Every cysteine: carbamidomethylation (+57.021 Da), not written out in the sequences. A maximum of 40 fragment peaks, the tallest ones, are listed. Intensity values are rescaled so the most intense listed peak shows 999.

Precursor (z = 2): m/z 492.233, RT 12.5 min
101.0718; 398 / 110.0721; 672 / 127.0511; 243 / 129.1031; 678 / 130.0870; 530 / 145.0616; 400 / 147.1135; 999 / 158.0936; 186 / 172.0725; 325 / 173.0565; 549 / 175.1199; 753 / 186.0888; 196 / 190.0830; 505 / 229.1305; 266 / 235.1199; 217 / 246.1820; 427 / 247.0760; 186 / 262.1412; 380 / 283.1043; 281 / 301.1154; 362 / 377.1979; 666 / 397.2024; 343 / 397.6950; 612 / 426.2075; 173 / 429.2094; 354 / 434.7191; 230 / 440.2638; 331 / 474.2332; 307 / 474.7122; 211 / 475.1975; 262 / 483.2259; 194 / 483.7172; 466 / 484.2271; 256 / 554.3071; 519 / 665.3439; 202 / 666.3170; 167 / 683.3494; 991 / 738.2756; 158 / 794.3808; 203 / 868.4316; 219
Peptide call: N[Deamidated]GQENGHVK
Certainty: confident
Chemical formula: C39H62N14O16
Intensity explained: 69%
Measured neutral mass: 982.451 Da
Order not shown by the fragments: G6-H7
Labelled peaks: 101.0718 (immonium Q), 110.0721 (immonium H), 129.1031 (y1-H2O), 130.0870 (y1-NH3), 145.0616 (a2), 147.1135 (y1), 158.0936 (int. GQ-CO), 172.0725 (int. NG), 173.0565 (b2), 186.0888 (int. GQ), 246.1820 (y2), 283.1043 (b3-H2O), 301.1154 (b3), 397.2024 (y7-H2O++), 397.6950 (y7-NH3++), 426.2075 (y8-NH3++), 434.7191 (y8++), 440.2638 (y4), 483.2259 (parent-H2O++), 483.7172 (parent-NH3++), 554.3071 (y5), 665.3439 (y6-H2O), 666.3170 (y6-NH3), 683.3494 (y6), 794.3808 (y7-NH3), 868.4316 (y8)

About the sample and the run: Species: Homo sapiens. Experimental condition: material: cell line; clinical group: cervical cancer; strain: ME180C13. Note that fragmentation was by HCD.